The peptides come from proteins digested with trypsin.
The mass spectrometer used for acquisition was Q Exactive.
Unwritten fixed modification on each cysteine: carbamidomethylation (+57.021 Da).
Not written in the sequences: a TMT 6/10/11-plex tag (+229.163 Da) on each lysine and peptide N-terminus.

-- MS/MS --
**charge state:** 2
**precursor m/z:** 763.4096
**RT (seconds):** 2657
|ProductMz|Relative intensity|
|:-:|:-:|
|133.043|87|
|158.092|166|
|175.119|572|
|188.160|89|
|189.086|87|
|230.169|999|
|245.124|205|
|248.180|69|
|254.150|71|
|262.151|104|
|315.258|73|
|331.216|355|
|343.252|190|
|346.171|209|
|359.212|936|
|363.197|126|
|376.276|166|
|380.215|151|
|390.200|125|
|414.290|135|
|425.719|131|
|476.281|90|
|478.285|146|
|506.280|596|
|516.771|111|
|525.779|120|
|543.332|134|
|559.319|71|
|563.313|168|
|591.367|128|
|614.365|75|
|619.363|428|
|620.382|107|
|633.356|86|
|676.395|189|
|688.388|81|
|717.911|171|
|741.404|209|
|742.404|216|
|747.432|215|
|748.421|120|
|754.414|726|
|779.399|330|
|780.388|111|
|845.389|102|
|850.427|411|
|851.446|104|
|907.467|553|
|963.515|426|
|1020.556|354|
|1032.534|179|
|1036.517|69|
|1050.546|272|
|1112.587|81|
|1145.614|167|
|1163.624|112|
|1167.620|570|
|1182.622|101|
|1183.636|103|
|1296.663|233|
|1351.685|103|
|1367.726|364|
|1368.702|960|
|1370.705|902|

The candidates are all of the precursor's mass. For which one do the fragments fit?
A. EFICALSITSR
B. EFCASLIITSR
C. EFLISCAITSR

A; EFICALSITSR. In terms of matched b and y ions, the counts are 18 for A, 10 for B and 12 for C.

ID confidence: 0.99
Fragment matches: immonium C(cam) (133.043), y1-NH3 (158.092), y1 (175.119), internal TS (189.086), cleaved tag (230.169), y2-NH3 (245.124), y2 (262.151), a1 (331.216), y3-NH3 (346.171), b1 (359.212), y3 (363.197), y4 (476.281), a2 (478.285), b2 (506.280), y5 (563.313), a3 (591.367), b3 (619.363), y6 (676.395), y7 (747.432), parent-H2O++ (754.414), b4 (779.399), b5 (850.427), y8 (907.467), b6 (963.515), y9 (1020.556), b7-H2O (1032.534), b7 (1050.546), b8-H2O (1145.614), b8 (1163.624), y10 (1167.620)